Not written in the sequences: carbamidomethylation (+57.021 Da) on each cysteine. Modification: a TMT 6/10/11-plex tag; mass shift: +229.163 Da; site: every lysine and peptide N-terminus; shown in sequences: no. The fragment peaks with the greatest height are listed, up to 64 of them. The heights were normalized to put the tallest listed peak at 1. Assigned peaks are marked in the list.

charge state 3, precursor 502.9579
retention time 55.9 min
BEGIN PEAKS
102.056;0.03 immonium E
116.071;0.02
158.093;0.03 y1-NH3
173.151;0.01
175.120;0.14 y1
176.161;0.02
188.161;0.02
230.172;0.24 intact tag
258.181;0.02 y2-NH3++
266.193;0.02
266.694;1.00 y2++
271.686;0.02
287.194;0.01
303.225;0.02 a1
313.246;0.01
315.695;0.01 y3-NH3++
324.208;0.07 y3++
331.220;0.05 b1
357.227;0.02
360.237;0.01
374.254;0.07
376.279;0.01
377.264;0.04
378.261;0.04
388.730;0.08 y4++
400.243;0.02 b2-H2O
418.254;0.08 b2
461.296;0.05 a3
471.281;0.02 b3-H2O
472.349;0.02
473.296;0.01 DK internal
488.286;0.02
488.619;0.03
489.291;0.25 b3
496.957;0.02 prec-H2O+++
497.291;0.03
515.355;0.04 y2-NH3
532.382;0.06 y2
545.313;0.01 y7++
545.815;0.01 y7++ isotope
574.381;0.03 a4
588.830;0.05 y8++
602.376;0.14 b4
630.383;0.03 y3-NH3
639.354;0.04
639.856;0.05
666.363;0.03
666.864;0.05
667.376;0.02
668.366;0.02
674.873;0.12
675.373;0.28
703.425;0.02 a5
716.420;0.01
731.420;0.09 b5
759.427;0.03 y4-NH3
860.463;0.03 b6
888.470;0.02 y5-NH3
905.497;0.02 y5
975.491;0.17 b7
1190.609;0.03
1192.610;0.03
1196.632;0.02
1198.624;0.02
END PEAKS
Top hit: TSALEEDKR
Match confidence: 99%
Mods: only the fixed ones
Chemical formula: C58[13C]8H113N15[15N]2O22
Monoisotopic mass: 1505.8455 Da
Error: +4.2 ppm
Share of listed intensity explained: 72%
Bond coverage: 8 of 8
Protein: Multifunctional fusion protein (secD, B8FQU8)
Organism: Desulfitobacterium hafniense
Neutral mass: 1505.852 Da

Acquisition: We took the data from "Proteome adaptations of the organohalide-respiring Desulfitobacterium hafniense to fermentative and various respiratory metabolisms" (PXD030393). Sample species: Desulfitobacterium hafniense DCB-2. Sample details: strain: DCB-2; material: cells; extract: OFF-Gel peptide fraction; fraction: 02. Digestion of the proteins employed trypsin. Acquisition details: instrument Orbitrap Fusion Lumos, fragmentation HCD.